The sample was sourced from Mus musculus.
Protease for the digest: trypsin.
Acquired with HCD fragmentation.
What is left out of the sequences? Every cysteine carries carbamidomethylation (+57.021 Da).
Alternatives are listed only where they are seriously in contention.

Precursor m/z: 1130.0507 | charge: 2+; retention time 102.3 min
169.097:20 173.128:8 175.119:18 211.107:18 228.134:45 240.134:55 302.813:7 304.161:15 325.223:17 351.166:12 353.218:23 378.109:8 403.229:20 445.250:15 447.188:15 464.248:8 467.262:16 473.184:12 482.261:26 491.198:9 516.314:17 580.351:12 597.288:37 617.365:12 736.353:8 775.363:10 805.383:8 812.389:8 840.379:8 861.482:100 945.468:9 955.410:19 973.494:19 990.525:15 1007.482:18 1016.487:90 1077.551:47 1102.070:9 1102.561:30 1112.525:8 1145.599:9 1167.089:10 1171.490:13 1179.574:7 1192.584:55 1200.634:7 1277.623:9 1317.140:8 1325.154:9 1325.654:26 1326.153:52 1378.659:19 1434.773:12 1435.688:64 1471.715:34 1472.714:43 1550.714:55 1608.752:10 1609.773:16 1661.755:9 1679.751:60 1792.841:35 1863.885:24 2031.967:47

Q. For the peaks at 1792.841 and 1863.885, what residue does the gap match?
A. The gap comes to 71.044. The residue that fits is alanine (A), residue mass 71.037.

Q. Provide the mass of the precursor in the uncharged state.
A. Neutral mass = 2 × (m/z − 1.00728) = 2258.087 Da.

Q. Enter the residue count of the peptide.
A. The peptide is 20 residues long.

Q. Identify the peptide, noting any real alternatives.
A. VQPAALEDGWDSEPFTLVER, confident

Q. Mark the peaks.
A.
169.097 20 PA internal
173.128 8 unassigned
175.119 18 y1
211.107 18 b2-NH3
228.134 45 b2
240.134 55 PAA internal
302.813 7 unassigned
304.161 15 y2
325.223 17 unassigned
351.166 12 unassigned
353.218 23 PAAL internal
378.109 8 unassigned
403.229 20 y3
445.250 15 unassigned
447.188 15 unassigned
464.248 8 unassigned
467.262 16 b5
473.184 12 unassigned
482.261 26 PAALE internal
491.198 9 unassigned
516.314 17 y4
580.351 12 b6
597.288 37 PAALED internal
617.365 12 y5
736.353 8 unassigned
775.363 10 unassigned
805.383 8 unassigned
812.389 8 unassigned
840.379 8 y14²⁺
861.482 100 y7
945.468 9 unassigned
955.410 19 unassigned
973.494 19 y8-NH3
990.525 15 y8
1007.482 18 y18-H2O²⁺
1016.487 90 y18²⁺
1077.551 47 y9
1102.070 9 unassigned
1102.561 30 unassigned
1112.525 8 unassigned
1145.599 9 unassigned
1167.089 10 unassigned
1171.490 13 unassigned
1179.574 7 unassigned
1192.584 55 y10
1200.634 7 unassigned
1277.623 9 unassigned
1317.140 8 unassigned
1325.154 9 unassigned
1325.654 26 unassigned
1326.153 52 unassigned
1378.659 19 y11
1434.773 12 unassigned
1435.688 64 y12
1471.715 34 unassigned
1472.714 43 unassigned
1550.714 55 y13
1608.752 10 unassigned
1609.773 16 unassigned
1661.755 9 y14-H2O
1679.751 60 y14
1792.841 35 y15
1863.885 24 y16
2031.967 47 y18

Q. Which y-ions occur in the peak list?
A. y1, y2, y3, y4, y5, y7, y8, y9, y10, y11, y12, y13, y14, y15, y16 and y18.

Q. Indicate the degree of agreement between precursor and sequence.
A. The calculated m/z equals 1130.0500; accordingly, the error equals +0.6 ppm.

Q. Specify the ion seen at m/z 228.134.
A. That peak, m/z 228.134, is b2: the first 2 residues (VQ), charge 1+.

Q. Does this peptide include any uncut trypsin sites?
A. No missed sites.